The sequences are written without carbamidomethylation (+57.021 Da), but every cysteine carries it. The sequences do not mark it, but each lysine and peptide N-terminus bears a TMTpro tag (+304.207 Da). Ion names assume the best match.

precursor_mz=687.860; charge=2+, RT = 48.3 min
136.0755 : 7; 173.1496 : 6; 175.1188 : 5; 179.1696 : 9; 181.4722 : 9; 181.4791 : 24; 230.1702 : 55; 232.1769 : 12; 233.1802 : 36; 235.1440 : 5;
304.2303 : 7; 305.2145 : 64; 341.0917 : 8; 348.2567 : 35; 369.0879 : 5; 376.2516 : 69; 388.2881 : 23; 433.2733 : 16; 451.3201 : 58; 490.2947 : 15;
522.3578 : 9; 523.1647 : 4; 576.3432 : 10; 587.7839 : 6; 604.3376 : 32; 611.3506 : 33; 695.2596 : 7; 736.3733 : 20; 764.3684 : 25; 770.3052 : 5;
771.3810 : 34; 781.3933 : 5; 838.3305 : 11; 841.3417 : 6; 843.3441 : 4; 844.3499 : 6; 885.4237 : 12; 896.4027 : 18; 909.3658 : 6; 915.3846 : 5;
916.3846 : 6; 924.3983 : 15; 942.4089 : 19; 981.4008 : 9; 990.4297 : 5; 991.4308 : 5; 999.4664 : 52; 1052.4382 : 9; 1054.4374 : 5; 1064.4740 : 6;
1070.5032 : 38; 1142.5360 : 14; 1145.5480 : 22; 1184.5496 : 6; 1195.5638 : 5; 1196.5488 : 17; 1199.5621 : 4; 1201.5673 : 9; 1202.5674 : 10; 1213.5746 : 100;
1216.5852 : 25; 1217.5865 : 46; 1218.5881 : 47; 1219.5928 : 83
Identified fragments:
| m/z | ion |
|---|---|
| 451.3201 | y1 +K |
| 611.3506 | y2 +C |
| 771.3810 | y3 +C |
| 885.4237 | y4 +N |
| 999.4664 | y6 +GG |
| 376.2516 | b1 +A |
| 433.2733 | b2 +G |
| 490.2947 | b3 +G |
| 604.3376 | b4 +N |
| 764.3684 | b5 +C |
| 924.3983 | b6 +C |
| 348.2567 | a1 |
| 576.3432 | a4 |
| 736.3733 | a5 |
| 896.4027 | a6 |
| 305.2145 | intact tag |
Assignment: AGGNCCK (0.99)
Chemical formula: C43[13C]14H97N13[15N]4O17S2
Calculated monoisotopic mass: 1373.7041 Da
Backbone bonds with an ion: 6 of 6
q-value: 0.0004

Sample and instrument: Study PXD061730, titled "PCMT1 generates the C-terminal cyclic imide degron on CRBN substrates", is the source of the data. Organisms in this study: Homo sapiens and Mus musculus. Experimental condition: run type: fraction series; material: hippocampus; tmt channels: wild type and Crbn knockout mice (4 each); fraction: 7. Proteolysis was carried out with trypsin. Instrument = Orbitrap Eclipse; fragmentation = HCD.